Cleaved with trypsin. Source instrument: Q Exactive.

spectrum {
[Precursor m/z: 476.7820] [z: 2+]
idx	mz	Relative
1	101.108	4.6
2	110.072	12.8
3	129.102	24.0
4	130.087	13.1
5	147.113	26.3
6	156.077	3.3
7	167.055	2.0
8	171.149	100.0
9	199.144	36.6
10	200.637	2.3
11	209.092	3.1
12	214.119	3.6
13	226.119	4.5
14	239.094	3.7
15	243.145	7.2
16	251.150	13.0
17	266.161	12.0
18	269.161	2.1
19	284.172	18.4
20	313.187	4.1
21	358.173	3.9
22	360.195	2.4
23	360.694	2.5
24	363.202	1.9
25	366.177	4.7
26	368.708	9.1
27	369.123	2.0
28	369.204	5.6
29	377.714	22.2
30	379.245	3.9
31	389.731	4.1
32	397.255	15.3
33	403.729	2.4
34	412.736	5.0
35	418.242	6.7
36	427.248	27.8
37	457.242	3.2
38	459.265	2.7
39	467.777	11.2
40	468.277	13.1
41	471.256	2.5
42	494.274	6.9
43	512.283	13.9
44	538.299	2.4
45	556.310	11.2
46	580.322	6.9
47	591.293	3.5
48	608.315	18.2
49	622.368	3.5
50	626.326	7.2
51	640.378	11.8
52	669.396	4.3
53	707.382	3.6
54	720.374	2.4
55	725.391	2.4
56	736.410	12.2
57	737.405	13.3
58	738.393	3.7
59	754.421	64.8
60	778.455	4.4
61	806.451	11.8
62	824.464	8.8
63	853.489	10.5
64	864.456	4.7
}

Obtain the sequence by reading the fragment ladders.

Converting the precursor at m/z 476.7820 (2+) to neutral mass gives 951.549 Da.

The y series is read from the C-terminus and starts from water plus a proton (19.018):
y1 147.113: +128.095 = K
y2 284.172: +137.059 = H
y3 397.255: +113.083 = L/I
y4 512.283: +115.028 = D
y5 640.378: +128.095 = K
y6 754.421: +114.043 = N
y7 853.489: +99.068 = V
Last y ion to MH+: 99.07 = V

b ladder, read from the N-terminal end, beginning with a proton (1.007):
b2 199.144: +198.137 = perhaps V + V
b3 313.187: +114.043 = N
b5 556.310: +243.123 = possibly D + K, or R + S
b6 669.396: +113.086 = L/I
b7 806.451: +137.055 = H
Gap from the last b ion to MH+ - H2O: 128.10 = K

For the matched peptide, VVNKDLHK, the calculated mass is 951.550 Da. The masses do not tell L from I, so that choice is not read from the ladders.

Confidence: secure
Marked peaks:
  147.113 y(1)
  284.172 y(2)
  397.255 y(3)
  512.283 y(4)
  640.378 y(5)
  754.421 y(6)
  377.714 y(6)++
  853.489 y(7)
  427.248 y(7)++
  199.144 b(2)
  313.187 b(3)
  556.310 b(5)
  669.396 b(6)
  806.451 b(7)
  403.729 b(7)++
  129.102 y(1)-H2O
  130.087 y(1)-NH3
  266.161 y(2)-H2O
  379.245 y(3)-H2O
  494.274 y(4)-H2O
  622.368 y(5)-H2O
  736.410 y(6)-H2O
  368.708 y(6)-H2O++
  369.204 y(6)-NH3++
  418.242 y(7)-H2O++
  538.299 b(5)-H2O
  171.149 a(2)
  778.455 a(7)
  467.777 precursor-H2O++
  214.119 internal-VN
  243.145 internal-NK
  251.150 internal-LH
  358.173 internal-NKD
  366.177 internal-DLH
  457.242 internal-VNKD
  471.256 internal-NKDL
  101.108 K immonium
  110.072 H immonium
  468.277 precursor-H2O++ isotope